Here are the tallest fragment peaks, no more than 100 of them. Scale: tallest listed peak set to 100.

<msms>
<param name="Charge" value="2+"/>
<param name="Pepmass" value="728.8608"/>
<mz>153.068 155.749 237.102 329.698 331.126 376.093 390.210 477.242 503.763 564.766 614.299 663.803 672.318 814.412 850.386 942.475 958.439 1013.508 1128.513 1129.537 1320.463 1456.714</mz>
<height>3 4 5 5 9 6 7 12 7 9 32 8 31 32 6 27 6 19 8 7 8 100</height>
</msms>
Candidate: ISQDAQSLHSGASR
Probability correct: 99%
PTMs: none
Precursor mass error: +0.3 ppm
Cleavages seen: 8 of 13
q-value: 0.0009
From protein: Serine/threonine-protein kinase/endoribonuclease IRE2 (ERN2, Q76MJ5)
Location: 475-488
Measured neutral mass: 1455.707 Da
Termini: one end was not made by the enzyme
Assigned peaks: internal SQD at 331.126 | y4 at 390.210 | y5 at 477.242 | y11++ at 564.766 | y6 at 614.299 | y13-NH3++ at 663.803 | y13++ at 672.318 | y8 at 814.412 | y9 at 942.475 | y10 at 1013.508 | p at 1456.714

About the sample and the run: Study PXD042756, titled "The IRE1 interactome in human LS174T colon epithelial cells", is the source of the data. Biological source: Homo sapiens. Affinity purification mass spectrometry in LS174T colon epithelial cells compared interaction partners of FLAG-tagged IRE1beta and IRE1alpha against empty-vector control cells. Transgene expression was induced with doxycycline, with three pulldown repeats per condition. Sample conditions: strain: LS174T; material: colon epithelial cell line. Proteins were digested with trypsin. Measurements were performed with Q Exactive as the instrument. These are deconvoluted peaks, so an ion of higher charge, the precursor included, can appear at its 1+ m/z.